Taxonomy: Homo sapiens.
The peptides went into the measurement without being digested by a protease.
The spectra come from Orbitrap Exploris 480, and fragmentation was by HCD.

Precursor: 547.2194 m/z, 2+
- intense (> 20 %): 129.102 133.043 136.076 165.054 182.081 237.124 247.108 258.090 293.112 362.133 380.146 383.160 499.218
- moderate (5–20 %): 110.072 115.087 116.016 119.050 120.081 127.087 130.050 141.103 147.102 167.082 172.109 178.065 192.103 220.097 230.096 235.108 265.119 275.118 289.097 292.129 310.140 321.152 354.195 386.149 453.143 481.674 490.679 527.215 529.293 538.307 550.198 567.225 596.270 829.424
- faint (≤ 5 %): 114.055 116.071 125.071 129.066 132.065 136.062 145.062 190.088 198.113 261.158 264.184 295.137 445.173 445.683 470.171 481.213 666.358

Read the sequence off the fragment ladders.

For the precursor at m/z 547.2194 in charge state 2+, the neutral mass is 1092.424 Da.

For the y series, read from the C-terminus and start from water plus a proton (19.018):
y1 182.081: +163.063 = Y
y2 310.140: +128.059 = Q
y3 470.171: +160.031 = C(+57.02)
y4 567.225: +97.054 = P
Intact peptide (MH+) less the final y ion: 526.21 = an unread stretch

From the N-terminus, the b series, with one proton (1.007) as its origin:
b2 265.119: +264.112 = a mass that would fit T + Y
b3 380.146: +115.027 = D
b4 527.215: +147.069 = F

Result: [264.112 Da]DFPC[Carbamidomethyl]QY, incomplete where a mass is shown.

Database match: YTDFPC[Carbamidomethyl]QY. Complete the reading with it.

The gap of 264.112 is YT, calculated 264.111.
The whole peptide comes to 1092.422 Da, against 1092.424 measured.

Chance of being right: 99%
What each peak is:
- imm F, 120.08
- imm C(cam), 133.04
- imm Y, 136.08
- y1, 182.08
- int PC[Carbamidomethyl]-CO, 230.10
- a2, 237.12
- b2-H2O, 247.11
- int PC[Carbamidomethyl], 258.09
- b2, 265.12
- int C[Carbamidomethyl]Q, 289.10
- y2-H2O, 292.13
- y2-NH3, 293.11
- y2, 310.14
- b3-H2O, 362.13
- b3, 380.15
- int PC[Carbamidomethyl]Q, 386.15
- y3-NH3, 453.14
- y3, 470.17
- a4, 499.22
- b4, 527.22
- y4-NH3, 550.20
- y4, 567.23